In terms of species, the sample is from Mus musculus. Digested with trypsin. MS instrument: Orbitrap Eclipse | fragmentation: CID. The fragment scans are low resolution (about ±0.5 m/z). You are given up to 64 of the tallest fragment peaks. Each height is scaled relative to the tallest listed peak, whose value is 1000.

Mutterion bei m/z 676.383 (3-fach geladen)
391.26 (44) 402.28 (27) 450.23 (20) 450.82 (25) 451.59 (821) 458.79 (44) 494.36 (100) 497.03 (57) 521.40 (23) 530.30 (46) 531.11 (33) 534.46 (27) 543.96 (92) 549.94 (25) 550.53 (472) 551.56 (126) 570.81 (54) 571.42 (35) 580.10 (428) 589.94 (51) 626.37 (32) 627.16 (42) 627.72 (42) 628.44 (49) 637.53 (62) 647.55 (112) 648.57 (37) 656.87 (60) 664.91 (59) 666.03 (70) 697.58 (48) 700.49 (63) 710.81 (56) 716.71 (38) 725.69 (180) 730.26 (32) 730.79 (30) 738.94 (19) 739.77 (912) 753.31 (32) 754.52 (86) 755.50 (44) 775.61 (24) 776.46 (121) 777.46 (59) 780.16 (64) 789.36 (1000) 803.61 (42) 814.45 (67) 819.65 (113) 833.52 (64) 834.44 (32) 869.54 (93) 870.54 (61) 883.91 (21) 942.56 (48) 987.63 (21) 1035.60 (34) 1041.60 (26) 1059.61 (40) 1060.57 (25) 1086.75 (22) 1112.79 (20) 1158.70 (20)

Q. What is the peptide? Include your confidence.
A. (tmtpro)-TGALEGPEVDGFVK(tmtpro) - near certain, 99%

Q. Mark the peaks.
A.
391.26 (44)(none) 402.28 (27)(none) 450.23 (20)(none) 450.82 (25)(none) 451.59 (821)(y1) 458.79 (44)(none) 494.36 (100)(none) 497.03 (57)(none) 521.40 (23)(none) 530.30 (46)(b8(2+)) 531.11 (33)(none) 534.46 (27)(b3) 543.96 (92)(none) 549.94 (25)(none) 550.53 (472)(y2) 551.56 (126)(y2 M+1) 570.81 (54)(none) 571.42 (35)(none) 580.10 (428)(b9(2+)) 589.94 (51)(none) 626.37 (32)(y9(2+)) 627.16 (42)(none) 627.72 (42)(none) 628.44 (49)(none) 637.53 (62)(none) 647.55 (112)(b4) 648.57 (37)(b4 M+1) 656.87 (60)(none) 664.91 (59)(none) 666.03 (70)(none) 697.58 (48)(y3) 700.49 (63)(none) 710.81 (56)(none) 716.71 (38)(none) 725.69 (180)(none) 730.26 (32)(none) 730.79 (30)(none) 738.94 (19)(none) 739.77 (912)(b12(2+)) 753.31 (32)(none) 754.52 (86)(y4) 755.50 (44)(y4 M+1) 775.61 (24)(none) 776.46 (121)(b5) 777.46 (59)(b5 M+1) 780.16 (64)(none) 789.36 (1000)(b13(2+)) 803.61 (42)(none) 814.45 (67)(none) 819.65 (113)(none) 833.52 (64)(b6) 834.44 (32)(b6 M+1) 869.54 (93)(y5) 870.54 (61)(y5 M+1) 883.91 (21)(none) 942.56 (48)(none) 987.63 (21)(none) 1035.60 (34)(none) 1041.60 (26)(b8-18) 1059.61 (40)(b8) 1060.57 (25)(b8 M+1) 1086.75 (22)(none) 1112.79 (20)(none) 1158.70 (20)(b9)

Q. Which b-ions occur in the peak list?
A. b3, b4, b5, b6, b8, b9, b12 and b13.

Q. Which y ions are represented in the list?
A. y1, y2, y3, y4, y5 and y9.

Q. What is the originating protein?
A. Secretagogin (Scgn, Q91WD9), residues 214 to 227.

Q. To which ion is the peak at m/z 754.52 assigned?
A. You are looking at y4 at m/z 754.52, which corresponds to the last 4 residues (GFVK), charge 1+.